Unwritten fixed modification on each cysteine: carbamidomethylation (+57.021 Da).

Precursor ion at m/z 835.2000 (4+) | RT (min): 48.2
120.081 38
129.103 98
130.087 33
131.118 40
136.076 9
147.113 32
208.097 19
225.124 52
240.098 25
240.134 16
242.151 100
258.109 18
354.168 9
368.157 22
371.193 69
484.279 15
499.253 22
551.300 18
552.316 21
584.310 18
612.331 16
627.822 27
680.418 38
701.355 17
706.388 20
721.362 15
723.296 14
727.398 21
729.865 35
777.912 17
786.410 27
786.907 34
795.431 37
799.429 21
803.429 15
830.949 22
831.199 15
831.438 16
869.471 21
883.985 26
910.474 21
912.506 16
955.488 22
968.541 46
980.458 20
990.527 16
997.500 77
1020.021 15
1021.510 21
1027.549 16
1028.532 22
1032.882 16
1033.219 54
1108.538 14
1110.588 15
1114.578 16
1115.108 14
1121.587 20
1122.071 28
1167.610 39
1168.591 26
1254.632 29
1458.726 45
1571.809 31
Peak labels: 120.081: immonium F | 129.103: y1-H2O | 130.087: y1-NH3 | 136.076: immonium Y | 147.113: y1 | 225.124: b2-NH3 | 240.098: int. QE-H2O | 242.151: b2 | 258.109: int. QE | 354.168: b3-NH3 | 371.193: b3 | 484.279: b4 | 499.253: y8^2 | 552.316: y4 | 584.310: y10^2 | 612.331: b5 | 627.822: y11^2 | 680.418: y5 | 701.355: y12^2 | 706.388: b12^2 | 721.362: y13-NH3^2 | 729.865: y13^2 | 786.410: y14^2 | 786.907: y14^2 13C | 795.431: y6 | 830.949: p-NH3^4 | 831.199: p-NH3^4 13C | 869.471: b7 | 883.985: b15^2 | 910.474: y7 | 955.488: y17-NH3^2 | 968.541: b8 | 980.458: y8-NH3 | 997.500: y8 | 1020.021: y18-NH3^2 | 1028.532: y18^2 | 1032.882: y27^3 | 1033.219: y27^3 13C | 1110.588: y9 | 1121.587: y20^2 | 1167.610: y10 | 1254.632: y11 | 1458.726: y13 | 1571.809: y14
Rank 1: LQEIQKEVKSVEQQVIGFSGLSDDKNYKK
Confidence in the match: 99%
Chemical formula: C147H241N39O49
Precursor error: +4.3 ppm
Bond coverage: 21 of 28
Source protein: BAG family molecular chaperone regulator 5 (BAG5, Q9UL15)
Taxon: Homo sapiens
Neutral mass: 3336.771 Da

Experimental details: The sample material stems from Homo sapiens. The protein sample was treated with trypsin for digestion. Fragmentation technique: HCD.